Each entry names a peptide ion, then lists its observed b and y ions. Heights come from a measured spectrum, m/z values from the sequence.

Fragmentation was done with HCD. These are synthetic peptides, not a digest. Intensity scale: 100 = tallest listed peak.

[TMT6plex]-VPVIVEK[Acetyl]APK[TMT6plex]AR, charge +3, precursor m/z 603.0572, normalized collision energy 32
<peaks>
[175.119, 6] [y1]
[329.239, 51] [b1]
[350.737, 4] [y4++]
[386.256, 3] [y5++]
[471.308, 20] [y6++]
[525.360, 6] [b3]
[535.830, 3] [y7++]
[585.364, 4] [y8++]
[638.444, 8] [b4]
[641.906, 6] [y9++]
[691.440, 3] [y10++]
[700.467, 9] [y4]
[737.512, 4] [b5]
[739.966, 100] [y11++]
[771.504, 4] [y5]
[817.026, 4] [b11++]
[866.555, 5] [b6]
[941.609, 2] [y6]
[1036.660, 1] [b7]
[1070.652, 4] [y7]
[1169.720, 2] [y8]
</peaks>

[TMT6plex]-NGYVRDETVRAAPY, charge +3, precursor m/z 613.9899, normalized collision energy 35
<peaks>
[279.134, 100] [y2]
[401.235, 15] [b2]
[410.237, 15] [b5++]
[467.751, 23] [b6++]
[532.272, 15] [b7++]
[564.298, 31] [b3]
[582.796, 15] [b8++]
[632.330, 8] [b9++]
[663.366, 8] [b4]
[777.425, 15] [y7]
[906.468, 15] [y8]
[1021.495, 8] [y9]
</peaks>

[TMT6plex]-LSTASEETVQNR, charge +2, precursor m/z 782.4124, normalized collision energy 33
<peaks>
[175.119, 70] [y1]
[289.162, 18] [y2]
[343.254, 100] [b1]
[417.220, 13] [y3]
[430.286, 43] [b2]
[516.289, 12] [y4]
[531.334, 34] [b3]
[602.371, 36] [b4]
[617.337, 65] [y5]
[689.403, 20] [b5]
[746.379, 34] [y6]
[818.446, 40] [b6]
[875.422, 11] [y7]
[947.488, 49] [b7]
[962.454, 34] [y8]
[1033.491, 34] [y9]
[1048.536, 48] [b8]
[1134.539, 28] [y10]
[1147.604, 29] [b9]
[1221.571, 86] [y11]
[1275.663, 14] [b10]
[1389.706, 20] [b11]
</peaks>

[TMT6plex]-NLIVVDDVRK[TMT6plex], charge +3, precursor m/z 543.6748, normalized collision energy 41
<peaks>
[266.692, 3] [y2++]
[316.226, 100] [y3++]
[344.213, 25] [b1]
[373.740, 14] [y4++]
[376.276, 22] [y1]
[457.297, 41] [b2]
[530.322, 2] [y7++]
[570.381, 36] [b3]
[586.864, 3] [y8++]
[627.374, 1] [b9++]
[631.445, 7] [y3]
[643.406, 3] [y9++]
[669.450, 20] [b4]
[746.472, 2] [y4]
[768.518, 4] [b5]
[861.499, 2] [y5]
[883.545, 6] [b6]
[960.568, 3] [y6]
[998.572, 11] [b7]
[1059.636, 5] [y7]
[1172.720, 2] [y8]
</peaks>

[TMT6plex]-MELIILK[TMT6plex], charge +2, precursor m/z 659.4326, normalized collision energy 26
<peaks>
[361.211, 45] [b1]
[376.276, 78] [y1]
[489.360, 58] [y2]
[490.253, 75] [b2]
[602.444, 100] [y3]
[603.337, 65] [b3]
[715.528, 64] [y4]
[716.421, 85] [b4]
[828.612, 54] [y5]
[829.505, 82] [b5]
[942.590, 44] [b6]
[957.655, 74] [y6]
</peaks>

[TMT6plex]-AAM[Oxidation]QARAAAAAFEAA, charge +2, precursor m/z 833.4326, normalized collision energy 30
<peaks>
[161.092, 6] [y2]
[290.135, 3] [y3]
[301.207, 17] [b1]
[372.244, 9] [b2]
[437.203, 3] [y4]
[473.261, 2] [b7++]
[508.240, 2] [y5]
[508.779, 3] [b8++]
[519.280, 2] [b3]
[544.298, 6] [b9++]
[579.277, 1] [y6]
[579.816, 16] [b10++]
[615.335, 31] [b11++]
[647.338, 2] [b4]
[688.869, 29] [b12++]
[718.376, 2] [b5]
[753.390, 100] [b13++]
[788.909, 55] [b14++]
[948.490, 2] [y10]
[1019.527, 3] [y11]
[1087.588, 2] [b9]
[1147.585, 4] [y12]
[1158.625, 2] [b10]
[1229.662, 4] [b11]
[1294.621, 1] [y13]
[1365.658, 2] [y14]
[1376.731, 2] [b12]
</peaks>

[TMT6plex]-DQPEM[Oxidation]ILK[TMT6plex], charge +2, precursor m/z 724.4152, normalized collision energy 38
<peaks>
[345.197, 100] [b1]
[376.276, 57] [y1]
[473.256, 71] [b2]
[489.360, 32] [y2]
[570.308, 5] [b3]
[602.444, 13] [y3]
[699.351, 16] [b4]
[749.479, 1] [y4]
[846.386, 2] [b5]
[959.471, 2] [b6]
[975.575, 3] [y6]
[1072.555, 1] [b7]
</peaks>

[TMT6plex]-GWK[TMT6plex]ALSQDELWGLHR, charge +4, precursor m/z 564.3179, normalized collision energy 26
<peaks>
[175.119, 5] [y1]
[241.645, 4] [y4++]
[312.178, 4] [y2]
[334.685, 14] [y5++]
[391.227, 7] [y6++]
[415.768, 3] [b3++]
[425.262, 6] [y3]
[451.287, 10] [b4++]
[482.283, 50] [y4]
[507.829, 29] [b5++]
[551.345, 15] [b6++]
[615.374, 15] [b7++]
[668.363, 58] [y5]
[672.887, 31] [b8++]
[694.051, 3] [b14+++]
[737.409, 100] [b9++]
[781.447, 13] [y6]
[793.951, 68] [b10++]
[910.489, 3] [y7]
[915.501, 6] [b12++]
[972.043, 3] [b13++]
[1025.516, 5] [y8]
</peaks>

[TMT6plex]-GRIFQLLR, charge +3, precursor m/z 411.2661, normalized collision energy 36
<peaks>
[175.119, 100] [y1]
[222.150, 35] [b2++]
[278.692, 3] [b3++]
[287.192, 5] [b1]
[288.203, 24] [y2]
[352.226, 14] [b4++]
[401.287, 50] [y3]
[416.256, 80] [b5++]
[443.293, 3] [b2]
[472.798, 37] [b6++]
[473.303, 20] [y7++]
[529.346, 62] [y4]
[676.414, 44] [y5]
[703.445, 5] [b4]
[789.498, 20] [y6]
[831.504, 12] [b5]
[944.588, 5] [b6]
[945.599, 3] [y7]
</peaks>

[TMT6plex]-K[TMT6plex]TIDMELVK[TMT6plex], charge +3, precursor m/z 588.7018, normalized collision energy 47
<peaks>
[294.218, 12] [b1++]
[294.718, 3] [y3++]
[344.742, 18] [b2++]
[376.276, 54] [y1]
[401.284, 7] [b3++]
[458.797, 100] [b4++]
[475.344, 26] [y2]
[524.317, 12] [b5++]
[587.428, 7] [b1]
[588.428, 12] [y3]
[588.839, 23] [b6++]
[589.339, 10] [y8++]
[645.381, 2] [b7++]
[688.476, 3] [b2]
[717.471, 4] [y4]
[801.560, 1] [b3]
[848.511, 5] [y5]
[916.587, 12] [b4]
[963.538, 2] [y6]
[1047.627, 3] [b5]
[1076.622, 1] [y7]
[1176.670, 5] [b6]
[1177.670, 4] [y8]
</peaks>

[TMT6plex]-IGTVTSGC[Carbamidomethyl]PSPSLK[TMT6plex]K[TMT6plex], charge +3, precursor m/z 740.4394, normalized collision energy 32
<peaks>
[343.254, 36] [b1]
[367.270, 7] [y2++]
[376.276, 28] [y1]
[400.276, 11] [b2]
[423.812, 8] [y3++]
[467.328, 1] [y4++]
[501.323, 22] [b3]
[515.855, 85] [y5++]
[559.371, 4] [y6++]
[600.392, 35] [b4]
[607.897, 100] [y7++]
[687.913, 17] [y8++]
[701.440, 29] [b5]
[716.423, 16] [y9++]
[733.534, 15] [y2]
[759.939, 21] [y10++]
[788.472, 15] [b6]
[810.463, 37] [y11++]
[845.493, 27] [b7]
[846.618, 4] [y3]
[859.997, 17] [y12++]
[910.521, 10] [y13++]
[922.521, 17] [b14++]
[933.650, 10] [y4]
[939.032, 56] [y14++]
[1005.524, 57] [b8]
[1030.703, 54] [y5]
[1117.734, 13] [y6]
[1189.608, 17] [b10]
[1214.787, 42] [y7]
[1373.693, 3] [b12]
[1431.839, 7] [y9]
[1486.777, 1] [b13]
[1518.871, 5] [y10]
[1619.919, 4] [y11]
</peaks>

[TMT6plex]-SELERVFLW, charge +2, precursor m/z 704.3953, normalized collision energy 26
<peaks>
[205.097, 16] [y1]
[317.202, 9] [b1]
[318.181, 16] [y2]
[422.740, 19] [b5++]
[446.245, 17] [b2]
[472.274, 6] [b6++]
[545.808, 21] [b7++]
[546.298, 15] [y8++]
[559.329, 11] [b3]
[602.350, 100] [b8++]
[688.371, 28] [b4]
[720.419, 27] [y5]
[962.546, 16] [y7]
[1090.609, 11] [b7]
[1091.588, 12] [y8]
[1203.693, 11] [b8]
</peaks>